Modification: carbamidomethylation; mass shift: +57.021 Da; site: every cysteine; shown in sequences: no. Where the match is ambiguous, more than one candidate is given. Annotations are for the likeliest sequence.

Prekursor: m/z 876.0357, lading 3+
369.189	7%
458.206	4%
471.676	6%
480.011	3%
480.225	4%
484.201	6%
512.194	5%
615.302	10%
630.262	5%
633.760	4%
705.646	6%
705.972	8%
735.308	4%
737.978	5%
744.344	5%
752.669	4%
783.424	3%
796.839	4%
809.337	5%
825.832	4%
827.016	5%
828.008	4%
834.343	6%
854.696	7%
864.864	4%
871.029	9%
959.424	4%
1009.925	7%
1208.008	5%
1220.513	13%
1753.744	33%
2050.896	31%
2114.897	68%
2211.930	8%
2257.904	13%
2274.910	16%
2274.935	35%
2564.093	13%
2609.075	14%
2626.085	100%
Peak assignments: y(5)+ = 615.302, y(6)+ = 744.344, y(8)+ = 959.424, y(8)++ = 480.225, y(10)+ = 1220.513, y(14)++ = 864.864, y(18)+ = 2114.897, y(19)+ = 2274.935, y(21)+++ = 827.016, b(4)+ = 512.194, b(14)++ = 834.343, y(18)-CH4SO+ = 2050.896, y(19)-NH3+ = 2257.904, a(4)+ = 484.201, p-CH4SO+++ = 854.696, p+ = 2626.085
ID: FGFCPM[Oxidation]AAHEELCTTNEGVM[Oxidation]HR (high)
Mass error: -0.6 ppm; Intensity explained: 64%; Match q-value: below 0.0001; Protein: Fibronectin (fn1b, A0A8C9ZX75); Position in protein: 434-455; Neutral mass: 2625.085 Da; Residues the ladder does not order: G2-F3, P5-A8, H9-L12, C13-T14, T15-N16, G18-R22

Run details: Proteins were cut into peptides with trypsin. The mass spectrometer was timsTOF Pro.